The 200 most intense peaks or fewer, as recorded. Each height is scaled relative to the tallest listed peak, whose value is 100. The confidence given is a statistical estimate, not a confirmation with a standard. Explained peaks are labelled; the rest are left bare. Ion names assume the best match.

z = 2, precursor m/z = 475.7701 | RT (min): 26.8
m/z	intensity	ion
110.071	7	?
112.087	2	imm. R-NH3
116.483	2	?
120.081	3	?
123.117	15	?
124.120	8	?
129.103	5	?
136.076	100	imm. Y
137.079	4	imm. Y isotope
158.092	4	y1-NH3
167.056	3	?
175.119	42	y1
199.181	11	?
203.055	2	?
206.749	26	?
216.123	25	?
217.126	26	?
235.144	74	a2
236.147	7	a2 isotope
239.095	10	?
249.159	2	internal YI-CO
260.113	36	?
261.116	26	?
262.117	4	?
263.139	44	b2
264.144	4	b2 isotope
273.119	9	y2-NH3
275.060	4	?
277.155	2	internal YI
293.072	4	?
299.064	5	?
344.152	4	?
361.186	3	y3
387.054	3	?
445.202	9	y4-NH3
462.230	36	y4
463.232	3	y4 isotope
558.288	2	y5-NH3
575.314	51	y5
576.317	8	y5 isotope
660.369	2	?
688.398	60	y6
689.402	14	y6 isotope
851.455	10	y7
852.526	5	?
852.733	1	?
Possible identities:
1) VYIITADR (secure, 99%)
Mods: none; Error: +2.5 ppm; Share of listed intensity explained: 67%; Backbone bonds with an ion: 6 of 7; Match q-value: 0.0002; Neutral mass: 949.526 Da

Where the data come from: This one is from Pyrococcus furiosus. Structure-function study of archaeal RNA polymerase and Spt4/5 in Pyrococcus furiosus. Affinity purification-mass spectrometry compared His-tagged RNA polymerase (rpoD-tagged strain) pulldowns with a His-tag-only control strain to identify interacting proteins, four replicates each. Experimental condition: strain: HisOnly; material: His-tag affinity eluate from cell lysate; genotype: plasmid expressing 6xHis-tag only; treatment: pulldown bait: His-tag only (control); time: 12 hours growth; medium: half-strength SME with yeast extract, peptone, pyruvate; setting: 95 °C, anaerobic. The digestion used trypsin. Acquisition was done on Q Exactive HF.